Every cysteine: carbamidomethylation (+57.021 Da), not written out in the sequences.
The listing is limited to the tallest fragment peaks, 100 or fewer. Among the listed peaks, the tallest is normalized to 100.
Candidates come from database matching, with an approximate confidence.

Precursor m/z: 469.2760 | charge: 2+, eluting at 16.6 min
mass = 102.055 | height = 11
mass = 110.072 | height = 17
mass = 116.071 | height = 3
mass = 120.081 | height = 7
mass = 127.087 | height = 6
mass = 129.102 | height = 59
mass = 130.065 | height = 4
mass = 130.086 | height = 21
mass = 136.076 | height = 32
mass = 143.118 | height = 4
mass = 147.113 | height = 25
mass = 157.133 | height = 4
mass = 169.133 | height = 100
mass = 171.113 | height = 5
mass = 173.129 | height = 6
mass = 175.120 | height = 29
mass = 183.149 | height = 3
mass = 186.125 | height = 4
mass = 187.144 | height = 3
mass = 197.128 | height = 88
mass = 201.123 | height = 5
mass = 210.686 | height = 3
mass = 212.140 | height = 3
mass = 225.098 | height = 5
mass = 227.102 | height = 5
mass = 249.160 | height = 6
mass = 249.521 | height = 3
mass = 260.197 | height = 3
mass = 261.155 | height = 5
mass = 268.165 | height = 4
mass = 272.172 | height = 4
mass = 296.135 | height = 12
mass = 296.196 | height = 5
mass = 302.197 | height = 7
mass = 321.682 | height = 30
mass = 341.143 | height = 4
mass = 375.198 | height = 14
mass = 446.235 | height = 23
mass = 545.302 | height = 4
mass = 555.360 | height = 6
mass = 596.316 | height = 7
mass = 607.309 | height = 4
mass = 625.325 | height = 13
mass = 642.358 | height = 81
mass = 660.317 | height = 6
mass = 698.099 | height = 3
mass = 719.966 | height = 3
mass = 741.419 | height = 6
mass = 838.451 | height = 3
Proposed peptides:
1) VPVPVANNK (prob. 0.99)
Intensity explained: 69%
Bonds covered: 7 of 8
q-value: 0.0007
Species: Phaeodactylum tricornutum
Neutral mass: 936.537 Da
Stretches of unproven order: V1-P2
Identified fragments: y1 (147.11); y2 (261.16); y3 (375.20); y4 (446.24); y5 (545.30); y6 (642.36); y6^2 (321.68); y7 (741.42); b2 (197.13); b3 (296.20); y1-18 (129.10); y1-17 (130.09); y6-17 (625.33); a2 (169.13); internal VA-28 (143.12); internal VA (171.11); internal PVA (268.17)

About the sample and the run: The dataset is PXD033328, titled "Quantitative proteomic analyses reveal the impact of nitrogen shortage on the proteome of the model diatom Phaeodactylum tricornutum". Organism of origin: Phaeodactylum tricornutum. The sample: strain: Pt1 CCMP2561; material: cells; time: 7 days. Proteins were digested with trypsin. Run on Q Exactive HF, fragmented with HCD.